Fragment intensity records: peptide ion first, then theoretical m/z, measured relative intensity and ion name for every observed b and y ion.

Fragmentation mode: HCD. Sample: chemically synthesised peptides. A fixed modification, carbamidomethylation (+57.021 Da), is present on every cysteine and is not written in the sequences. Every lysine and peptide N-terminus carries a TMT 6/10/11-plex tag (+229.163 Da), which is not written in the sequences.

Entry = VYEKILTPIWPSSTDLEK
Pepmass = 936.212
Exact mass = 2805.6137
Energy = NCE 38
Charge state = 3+
       mz INTENSITY Annotation
-----------------------------
   329.24       150      b(1)
   376.28       350      y(1)
   489.80       250   b(4) 2+
   492.30        40      b(2)
   505.32       220      y(2)
   546.35       400   b(5) 2+
   553.30       150   y(8) 2+
   602.89       639   b(6) 2+
   618.40       370      y(3)
   621.34        80      b(3)
   646.34        80   y(9) 2+
   653.41       999   b(7) 2+
   701.94       100   b(8) 2+
   733.43       140      y(4)
   751.41        10  y(11) 2+
   758.48       559   b(9) 2+
   834.48       110      y(5)
   851.52        70  b(10) 2+
   921.51       140      y(6)
   978.60       110      b(4)
  1008.54       150      y(7)
  1091.69       100      b(5)
  1105.59       669      y(8)
  1204.77       100      b(6)
  1291.67        90      y(9)
  1305.82        90      b(7)
  1501.81        60     y(11)
  1515.96        30      b(9)

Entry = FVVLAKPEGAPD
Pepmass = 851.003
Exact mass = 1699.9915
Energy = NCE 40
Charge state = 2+
       mz INTENSITY Annotation
-----------------------------
   231.10       320      y(2)
   377.24       999      b(1)
   476.31       859      b(2)
   558.88       529   b(6) 2+
   575.38       759      b(3)
   585.25       100      y(6)
   671.93       250   b(8) 2+
   688.46       569      b(4)
   700.44       260   b(9) 2+
   735.96       120  b(10) 2+
   759.50       440      b(5)
   942.51        90      y(7)
  1013.55       100      y(8)
  1116.75        50      b(6)
  1126.63        40      y(9)
  1225.70        40     y(10)

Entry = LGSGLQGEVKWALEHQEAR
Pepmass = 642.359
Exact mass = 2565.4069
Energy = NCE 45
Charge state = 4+
       mz INTENSITY Annotation
-----------------------------
   175.12       160      y(1)
   246.16       230      y(2)
   320.66        50   y(5) 2+
   343.25       140      b(1)
   375.20        70      y(3)
   400.28       100      b(2)
   487.31       260      b(3)
   503.26       160      y(4)
   544.33       999      b(4)
   640.32       250      y(5)
   657.41       290      b(5)
   714.43       150  b(10) 2+
   748.91        50  y(10) 2+
   769.36       120      y(6)
   785.47       100      b(6)
   798.45        30  y(11) 2+
   807.47        30  b(11) 2+
   842.49        70      b(7)
   842.99        30  b(12) 2+
   882.44       140      y(7)
   891.48        40  y(13) 2+
   899.53        10  b(13) 2+
   953.48       110      y(8)
   955.51        30  y(14) 2+
   971.54        90      b(8)
  1070.60        30      b(9)
  1139.56        80      y(9)

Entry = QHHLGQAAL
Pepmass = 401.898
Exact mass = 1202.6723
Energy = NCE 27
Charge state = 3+
       mz INTENSITY Annotation
-----------------------------
   132.10       270      y(1)
   203.14        60      y(2)
   316.68       150   b(3) 2+
   358.23        20      b(1)
   373.22       140   b(4) 2+
   401.73       180   b(5) 2+
   402.23       110      y(4)
   465.76       999   b(6) 2+
   495.29       120      b(2)
   501.28       969   b(7) 2+
   536.80       250   b(8) 2+
   632.35        80      b(3)
   745.43        30      b(4)
   802.45        20      b(5)

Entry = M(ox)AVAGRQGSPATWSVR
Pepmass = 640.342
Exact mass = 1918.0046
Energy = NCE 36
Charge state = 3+
       mz INTENSITY Annotation
-----------------------------
   175.12       944      y(1)
   274.19        77      y(2)
   361.22       110      y(3)
   377.21        77      b(1)
   408.72       198   y(7) 2+
   416.24       121   b(6) 2+
   448.24        77      b(2)
   452.24        22   y(8) 2+
   480.27        22   b(7) 2+
   508.78        22   b(8) 2+
   547.31       285      b(3)
   552.30        77   b(9) 2+
   618.35       154      b(4)
   622.83        44  y(11) 2+
   636.34        99  b(11) 2+
   648.35       230      y(5)
   651.34        88  y(12) 2+
   675.37        55      b(5)
   686.86       373  b(12) 2+
   719.38       165      y(6)
   736.39       274  y(14) 2+
   771.91       999  y(15) 2+
   779.90        55  b(13) 2+
   816.44       944      y(7)
   823.42       132  b(14) 2+
   872.95        66  b(15) 2+
   903.47       176      y(8)
   960.49       384      y(9)
  1088.55       417     y(10)

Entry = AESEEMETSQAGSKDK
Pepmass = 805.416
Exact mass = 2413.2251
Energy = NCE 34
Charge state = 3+
       mz INTENSITY Annotation
-----------------------------
   301.21       569      b(1)
   376.28       999      y(1)
   430.25       280      b(2)
   468.30       110   y(4) 2+
   491.30       170      y(2)
   496.81       280   y(5) 2+
   517.28       120      b(3)
   532.33       270   y(6) 2+
   596.36       100   y(7) 2+
   639.87       220   y(8) 2+
   646.32       200      b(4)
   690.40       400   y(9) 2+
   754.92       110  y(10) 2+
   775.37       569      b(5)
   820.44       180  y(11) 2+
   884.96        90  y(12) 2+
   906.41       260      b(6)
   949.48       130  y(13) 2+
   962.47        70  b(14) 2+
   992.61       250      y(5)
   993.00       230  y(14) 2+
  1019.99       639  b(15) 2+
  1035.45       190      b(7)
  1057.52       120  y(15) 2+
  1063.65       190      y(6)
  1278.74        60      y(8)

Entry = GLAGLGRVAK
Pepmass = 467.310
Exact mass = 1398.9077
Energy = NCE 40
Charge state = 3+
       mz INTENSITY Annotation
-----------------------------
   273.69        10   y(3) 2+
   287.19       240      b(1)
   351.74        20   y(4) 2+
   376.28       599      y(1)
   380.26        40   y(5) 2+
   400.28       290      b(2)
   427.77       280   b(7) 2+
   436.80        20   y(6) 2+
   447.31       939      y(2)
   465.31        50   y(7) 2+
   471.31       350      b(3)
   477.31        30   b(8) 2+
   500.83       120   y(8) 2+
   512.83        60   b(9) 2+
   528.33       999      b(4)
   546.38       529      y(3)
   557.37        80   y(9) 2+
   641.42       260      b(5)
   698.44       200      b(6)
   759.50        30      y(5)
   929.61        30      y(7)
  1000.65        30      y(8)

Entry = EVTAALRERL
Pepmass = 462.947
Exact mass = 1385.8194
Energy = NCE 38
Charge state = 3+
       mz INTENSITY Annotation
-----------------------------
   132.10        50      y(1)
   287.18        30   y(4) 2+
   288.20       150      y(2)
   343.72        40   y(5) 2+
   359.21       460      b(1)
   414.76        30   y(7) 2+
   417.25       160      y(3)
   458.28       779      b(2)
   465.28        70   y(8) 2+
   485.80       100   b(7) 2+
   514.81       220   y(9) 2+
   550.32       180   b(8) 2+
   559.33       999      b(3)
   573.35        20      y(4)
   628.37        90   b(9) 2+
   630.37       509      b(4)
   701.40       260      b(5)
   757.47        40      y(6)
   828.51        30      y(7)
   929.55        30      y(8)

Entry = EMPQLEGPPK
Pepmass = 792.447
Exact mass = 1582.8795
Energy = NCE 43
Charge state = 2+
       mz INTENSITY Annotation
-----------------------------
   359.21       999      b(1)
   376.28       300      y(1)
   473.33       260      y(2)
   490.25       450      b(2)
   570.38       270      y(3)
   587.31        50      b(3)
   627.40       390      y(4)
   715.36       220      b(4)
   756.45        80      y(5)
   828.45        80      b(5)
   869.53        60      y(6)
   957.49        70      b(6)
   997.59        10      y(7)
  1014.51        50      b(7)
  1094.64        50      y(8)
  1225.68        10      y(9)